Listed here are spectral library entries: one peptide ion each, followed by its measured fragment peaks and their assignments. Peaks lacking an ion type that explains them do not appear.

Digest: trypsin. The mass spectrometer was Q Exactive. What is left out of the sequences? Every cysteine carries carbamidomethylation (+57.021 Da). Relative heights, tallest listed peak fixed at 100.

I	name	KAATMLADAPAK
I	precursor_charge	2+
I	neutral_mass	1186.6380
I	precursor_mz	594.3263
                   #              Ion m/z    RelativeIntensity           annotation
                   1               84.081                  100            Imm-K-NH3
                   2               86.097                    8              Imm-L/I
                   3              101.108                   10                  a_1
                   4              129.102                   79              y_1-H2O
                   5              130.086                   12              y_1-NH3
                   6              141.102                    5           int(AP-CO)
                   7              147.113                   22                  y_1
                   8              169.097                    9              int(AP)
                   9              182.129                    5              b_2-H2O
                  10              183.113                    7              b_2-NH3
                  11              200.140                    9                  b_2
                  12              218.150                    9                  y_2
                  13              253.166                    5              b_3-H2O
                  14              271.177                    5                  b_3
                  15              297.192                    5              y_3-H2O
                  16              315.203                   60                  y_3
                  17              354.214                    4              b_4-H2O
                  18              386.240                   49                  y_4
                  19              501.267                   11                  y_5
                  20              503.265                    5                  b_5
                  21              572.304                   19                  y_6
                  22              616.349                    6                  b_6
                  23              685.388                   22                  y_7
                  24              802.414                   20                  b_8
                  25              816.429                   22                  y_8
                  26              873.450                   24                  b_9
                  27              917.477                   25                  y_9
                  28              988.515                   41                 y_10
                  29             1041.533                    6                 b_11
                  30             1059.550                   33                 y_11
                  31             1187.653                   44               parent
END
Confidence: high, 99%

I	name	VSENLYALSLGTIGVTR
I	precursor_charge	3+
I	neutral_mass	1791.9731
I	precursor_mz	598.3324
                   #              Ion m/z    RelativeIntensity           annotation
                   1              136.076                   11                Imm-Y
                   2              173.129                    7           int(LS-CO)
                   3              175.119                    9                  y_1
                   4              187.108                    4                  b_2
                   5              200.140                    3           int(NL-CO)
                   6              201.123                    4              int(LS)
                   7              228.134                    4              int(NL)
                   8              276.167                    4                  y_2
                   9              331.125                    9             int(SEN)
                  10              375.235                    5                  y_3
                  11              391.198                    4             int(NLY)
                  12              432.257                   46                  y_4
                  13              444.209                    6            int(SENL)
                  14              543.279                    6                  b_5
                  15              545.341                   19                  y_5
                  16              646.389                   19                  y_6
                  17              685.400                   20              y_7-H2O
                  18              703.410                  100                  y_7
                  19              706.340                    3                  b_6
                  20              777.376                    5                  b_7
                  21              798.483                   13              y_8-H2O
                  22              816.494                   15                  y_8
                  23              885.515                   24              y_9-H2O
                  24              903.528                   25                  y_9
                  25              998.598                   11             y_10-H2O
                  26             1016.612                    5                 y_10
                  27             1069.636                   11             y_11-H2O
                  28             1087.643                    6                 y_11
END
Confidence: high, 99%

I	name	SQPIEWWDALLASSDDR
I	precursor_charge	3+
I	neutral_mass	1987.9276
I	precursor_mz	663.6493
                   #              Ion m/z    RelativeIntensity           annotation
                   1              159.092                   13                Imm-W
                   2              175.119                   38                  y_1
                   3              216.099                   15                  b_2
                   4              290.146                   51                  y_2
                   5              340.187                   18             int(PIE)
                   6              579.237                   64                  y_5
                   7              650.274                  100                  y_6
                   8              763.360                   50                  y_7
                   9              876.436                   12                  y_8
                  10              947.479                   27                  y_9
                  11             1062.505                   15                 y_10
END
Confidence: high, 99%

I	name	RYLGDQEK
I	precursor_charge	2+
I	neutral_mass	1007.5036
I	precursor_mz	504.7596
                   #              Ion m/z    RelativeIntensity           annotation
                   1               84.045                   18            Imm-E-H2O
                   2               84.081                   30            Imm-K-NH3
                   3               86.097                    4              Imm-L/I
                   4              101.072                    6                Imm-Q
                   5              102.055                   11                Imm-E
                   6              129.102                   30              y_1-H2O
                   7              130.086                   23              y_1-NH3
                   8              147.113                   22                  y_1
                   9              258.145                   11              y_2-H2O
                  10              320.172                    3                  b_2
                  11              386.204                    7              y_3-H2O
                  12              387.187                   11              y_3-NH3
                  13              405.261                    5                  a_3
                  14              433.257                    8                  b_3
                  15              490.279                    5                  b_4
                  16              588.278                   15              b_5-NH3
                  17              605.304                  100                  b_5
                  18              705.371                    2                  a_6
                  19              733.364                   34                  b_6
                  20              834.411                   34                  a_7
                  21              862.403                   20                  b_7
                  22             1008.510                   70               parent
END
Confidence: high, 99%

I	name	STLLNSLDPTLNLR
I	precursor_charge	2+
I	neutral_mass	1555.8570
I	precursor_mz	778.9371
                   #              Ion m/z    RelativeIntensity           annotation
                   1              171.077                    3              b_2-H2O
                   2              175.119                    4                  y_1
                   3              187.144                    2           int(TL-CO)
                   4              189.087                    3                  b_2
                   5              199.181                    6           int(LL-CO)
                   6              215.139                    2              int(TL)
                   7              227.175                    4              int(LL)
                   8              228.134                    4              int(LN)
                   9              284.161                   26              b_3-H2O
                  10              302.171                    9                  b_3
                  11              315.167                    2             int(LNS)
                  12              387.260                    2                  a_4
                  13              402.248                    3                  y_3
                  14              415.256                    2                  b_4
                  15              426.235                    2            int(PTLN)
                  16              515.332                    2                  y_4
                  17              696.407                    3              y_6-NH3
                  18              713.430                  100                  y_6
                  19              828.458                   19                  y_7
                  20              941.542                   12                  y_8
                  21             1028.575                   17                  y_9
                  22             1125.598                    4             y_10-NH3
                  23             1142.618                   35                 y_10
                  24             1255.702                    9                 y_11
END
Confidence: high, 99%

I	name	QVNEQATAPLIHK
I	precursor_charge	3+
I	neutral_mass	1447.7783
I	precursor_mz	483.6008
                   #              Ion m/z    RelativeIntensity           annotation
                   1              110.072                   30                Imm-H
                   2              129.102                   51              y_1-H2O
                   3              130.086                   20              y_1-NH3
                   4              147.113                   29                  y_1
                   5              266.161                   21              y_2-H2O
                   6              284.172                   40                  y_2
                   7              397.257                   15                  y_3
                   8              581.269                   21              b_5-H2O
                   9              607.393                  100                  y_5
                  10              652.305                   23              b_6-H2O
                  11              678.431                   20                  y_6
                  12              779.478                   18                  y_7
                  13              850.512                   14                  y_8
END
Confidence: high, 99%